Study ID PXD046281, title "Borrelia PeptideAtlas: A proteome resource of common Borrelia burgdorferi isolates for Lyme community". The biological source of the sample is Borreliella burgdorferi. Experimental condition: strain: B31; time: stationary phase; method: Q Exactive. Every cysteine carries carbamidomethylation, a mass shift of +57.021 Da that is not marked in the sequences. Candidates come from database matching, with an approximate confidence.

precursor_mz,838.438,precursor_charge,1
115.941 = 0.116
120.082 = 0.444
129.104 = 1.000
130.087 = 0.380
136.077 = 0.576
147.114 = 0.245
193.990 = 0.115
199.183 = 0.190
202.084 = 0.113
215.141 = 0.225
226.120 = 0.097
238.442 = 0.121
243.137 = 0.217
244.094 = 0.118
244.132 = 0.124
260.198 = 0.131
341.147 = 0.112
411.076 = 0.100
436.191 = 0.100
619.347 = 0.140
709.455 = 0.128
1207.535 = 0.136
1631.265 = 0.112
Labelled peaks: 129.104 is y_1-H2O, 136.077 is Y immonium, 147.114 is y_1, 260.198 is y_2, 244.132 is b_2
Proposed sequence: KN(deam)GDYIK
Probability: 0.98
Mods: deamidation on N2
Formula: C37H59N9O13
Monoisotopic mass: 837.4232 Da
Share of listed intensity explained: 41%
Bond coverage: 3 of 6
Observed mass: 837.431 Da
Order not fixed by the main ion series: K1-N2, G3-Y5